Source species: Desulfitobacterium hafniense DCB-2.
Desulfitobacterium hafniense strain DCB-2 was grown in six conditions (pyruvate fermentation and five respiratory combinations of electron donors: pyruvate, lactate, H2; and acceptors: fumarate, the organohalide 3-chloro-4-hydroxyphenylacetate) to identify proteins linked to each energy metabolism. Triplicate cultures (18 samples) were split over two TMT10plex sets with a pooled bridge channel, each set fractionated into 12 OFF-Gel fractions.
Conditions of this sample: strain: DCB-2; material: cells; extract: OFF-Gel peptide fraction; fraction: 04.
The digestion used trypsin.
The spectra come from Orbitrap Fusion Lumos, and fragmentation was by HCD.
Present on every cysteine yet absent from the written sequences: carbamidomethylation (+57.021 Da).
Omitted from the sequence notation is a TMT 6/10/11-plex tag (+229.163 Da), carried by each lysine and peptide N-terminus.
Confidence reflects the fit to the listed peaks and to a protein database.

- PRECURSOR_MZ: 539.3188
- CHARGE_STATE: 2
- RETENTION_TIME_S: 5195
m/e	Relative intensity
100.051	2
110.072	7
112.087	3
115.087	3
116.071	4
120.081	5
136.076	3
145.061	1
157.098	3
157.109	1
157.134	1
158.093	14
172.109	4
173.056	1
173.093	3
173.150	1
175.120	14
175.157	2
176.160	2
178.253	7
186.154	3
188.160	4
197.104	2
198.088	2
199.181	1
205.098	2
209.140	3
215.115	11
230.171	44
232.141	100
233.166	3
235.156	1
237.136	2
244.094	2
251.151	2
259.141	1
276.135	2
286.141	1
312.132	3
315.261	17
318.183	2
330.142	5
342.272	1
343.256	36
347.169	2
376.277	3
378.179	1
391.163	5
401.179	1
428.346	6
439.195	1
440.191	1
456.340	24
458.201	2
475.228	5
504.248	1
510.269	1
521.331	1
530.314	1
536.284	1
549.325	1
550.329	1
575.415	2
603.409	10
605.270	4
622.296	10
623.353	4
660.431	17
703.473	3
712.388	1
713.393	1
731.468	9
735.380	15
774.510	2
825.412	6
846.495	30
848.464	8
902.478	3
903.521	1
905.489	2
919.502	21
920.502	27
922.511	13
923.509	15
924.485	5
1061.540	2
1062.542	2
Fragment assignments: y1 +R (175.120), y2 +G (232.141), y3 +D (347.169), y5 +GA (475.228), y6 +F (622.296), y7 +I (735.380), b1 +L (343.256), b2 +I (456.340), b3 +F (603.409), b4 +G (660.431), b5 +A (731.468), b6 +D (846.495), b7 +G (903.521), y1-H2O (157.109), y1-NH3 (158.093), y2-NH3 (215.115), y3-NH3 (330.142), y4-NH3 (401.179), y5-NH3 (458.201), y6-NH3 (605.270), a1 (315.261), a2 (428.346), a3 (575.415), a5 (703.473), precursor-H2O^2+ (530.314), int DG-CO (145.061), int DG (173.056), int FG (205.098), int GAD (244.094), int FGA (276.135), int IFG (318.183), int FGAD (391.163), Imm-R-NH3 (112.087), Imm-F (120.081), intact tag (230.171)
Best candidate: LIFGADGR - near certain
PTMs: only the fixed ones
Molecular formula: C46[13C]4H81N12[15N]O13
Cleavages seen: 7 of 7
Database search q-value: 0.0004
Protein match: FAD-dependent pyridine nucleotide-disulphide oxidoreductase (Dhaf_1505, B8FP32)
Residues: 380-387
Organism: Desulfitobacterium hafniense
Observed mass: 1076.623 Da
Stretches of unproven order: none